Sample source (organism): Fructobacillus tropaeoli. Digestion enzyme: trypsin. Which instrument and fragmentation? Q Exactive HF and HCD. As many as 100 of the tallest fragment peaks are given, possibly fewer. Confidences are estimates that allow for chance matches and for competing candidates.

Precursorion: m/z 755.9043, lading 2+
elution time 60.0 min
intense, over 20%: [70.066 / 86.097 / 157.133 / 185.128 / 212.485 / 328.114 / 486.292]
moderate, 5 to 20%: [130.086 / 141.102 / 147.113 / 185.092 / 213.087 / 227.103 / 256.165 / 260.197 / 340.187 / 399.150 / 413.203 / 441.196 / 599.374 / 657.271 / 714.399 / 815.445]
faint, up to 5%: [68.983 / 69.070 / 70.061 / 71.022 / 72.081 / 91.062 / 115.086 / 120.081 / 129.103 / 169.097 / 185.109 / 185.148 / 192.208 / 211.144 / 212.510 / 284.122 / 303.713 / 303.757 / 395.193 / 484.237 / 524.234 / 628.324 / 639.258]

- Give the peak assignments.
  y1 = 147.113, y2 = 260.197, y4 = 486.292, y5 = 599.374, y6 = 714.399, y7 = 815.445, y11²⁺ = 628.324, b2 = 185.128, b3 = 256.165, y1-H2O = 129.103, y1-NH3 = 130.086, a2 = 157.133, internal AP-CO = 141.102, internal AP = 169.097, internal PD-CO = 185.092, internal LP = 211.144, internal PD = 213.087, internal PE = 227.103, internal APD = 284.122, internal PDD = 328.114, internal LPE = 340.187, internal APDD = 399.150, internal PDDL = 441.196, internal PDDLTD = 657.271, imm P = 70.066, imm L/I = 86.097

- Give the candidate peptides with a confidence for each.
  1) IAAPDDLTDLPEIK	99%